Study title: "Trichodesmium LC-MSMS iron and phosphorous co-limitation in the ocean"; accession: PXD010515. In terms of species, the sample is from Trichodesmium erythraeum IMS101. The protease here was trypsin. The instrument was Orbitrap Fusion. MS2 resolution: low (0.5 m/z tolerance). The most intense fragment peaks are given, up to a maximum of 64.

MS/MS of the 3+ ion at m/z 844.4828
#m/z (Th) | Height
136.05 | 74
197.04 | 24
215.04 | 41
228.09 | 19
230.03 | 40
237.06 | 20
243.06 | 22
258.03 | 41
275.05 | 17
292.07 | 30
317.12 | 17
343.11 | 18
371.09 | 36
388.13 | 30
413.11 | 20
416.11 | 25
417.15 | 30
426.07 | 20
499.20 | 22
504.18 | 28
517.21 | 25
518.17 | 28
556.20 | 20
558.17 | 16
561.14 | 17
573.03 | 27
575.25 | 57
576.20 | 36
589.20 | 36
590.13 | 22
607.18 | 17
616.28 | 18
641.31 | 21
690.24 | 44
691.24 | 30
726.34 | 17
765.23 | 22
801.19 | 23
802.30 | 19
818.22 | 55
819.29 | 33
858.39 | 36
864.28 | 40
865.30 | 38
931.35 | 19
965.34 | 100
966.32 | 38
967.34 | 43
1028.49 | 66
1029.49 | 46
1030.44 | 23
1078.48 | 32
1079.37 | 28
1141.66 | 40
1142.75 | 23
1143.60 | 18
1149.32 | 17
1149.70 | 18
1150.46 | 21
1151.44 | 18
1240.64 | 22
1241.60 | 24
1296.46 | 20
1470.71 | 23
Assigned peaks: 275.05 [y2 +KK], 388.13 [y3 +L], 517.21 [y4 +E], 616.28 [y5 +V], 858.39 [y7 +EL], 1028.49 [y9 +GI], 1141.66 [y10 +L], 1240.64 [y11 +V], 243.06 [b2 +EL], 499.20 [y4-H2O], 726.34 [y13-H2O++], 931.35 [b8-H2O], 215.04 [a2], 136.05 [immonium Y], 1029.49 [y9 M+1], 1142.75 [y10 M+1]
Peptide: ELYQSTQVLTQVLGIELVELKK
How sure: high
Could also be: none
Modifications: none; Elemental formula: C115H195N27O36; Theoretical neutral mass: 2530.4258 Da; Precursor mass error: +0.3 ppm; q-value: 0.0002; Protein: Succinate dehydrogenase subunit C (Tery_0453, Q119B2); Residues: 22-43; Measured neutral mass: 2530.427 Da